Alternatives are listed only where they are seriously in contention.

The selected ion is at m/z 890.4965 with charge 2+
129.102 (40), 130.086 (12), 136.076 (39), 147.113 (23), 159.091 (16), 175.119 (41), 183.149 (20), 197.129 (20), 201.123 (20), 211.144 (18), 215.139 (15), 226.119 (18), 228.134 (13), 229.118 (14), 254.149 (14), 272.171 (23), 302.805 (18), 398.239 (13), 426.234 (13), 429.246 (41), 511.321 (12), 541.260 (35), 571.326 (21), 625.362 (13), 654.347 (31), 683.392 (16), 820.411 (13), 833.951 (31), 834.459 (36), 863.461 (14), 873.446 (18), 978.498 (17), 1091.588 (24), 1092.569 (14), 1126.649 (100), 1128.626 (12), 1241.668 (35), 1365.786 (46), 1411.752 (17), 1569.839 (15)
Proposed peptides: {"LPGTGIDPEVLLSEAIR": 0.90}
PTMs: none
Chemical formula: C79H134N20O26
Precursor error: +0.4 ppm
Source protein: Protein O-mannosyl-transferase TMEM260 (Tmem260, Q8BMD6)
Position in protein: 649-665
Taxon: Mus musculus
Measured neutral mass: 1778.978 Da
Order not fixed by the main ion series: G3-T4, P8-I16
Ion assignments: 175.12: y1, 1126.65: y10, 1241.67: y11, 1411.75: y13, 1569.84: y15, 833.95: y16++, 211.14: b2, 426.23: b5, 654.35: b7, 183.15: a2, 398.24: a5, 541.26: internal PGTGID, 834.46: y16++ M+1

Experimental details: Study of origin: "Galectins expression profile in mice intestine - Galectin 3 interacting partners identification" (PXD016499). Species of origin: Mus musculus. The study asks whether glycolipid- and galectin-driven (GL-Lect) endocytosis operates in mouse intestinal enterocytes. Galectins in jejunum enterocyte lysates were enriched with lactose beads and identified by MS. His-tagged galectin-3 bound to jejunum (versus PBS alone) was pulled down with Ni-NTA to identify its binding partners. Sample details: strain: C57BL/6; material: jejunum enterocytes. Proteolytic enzyme: trypsin. Fragmented by HCD.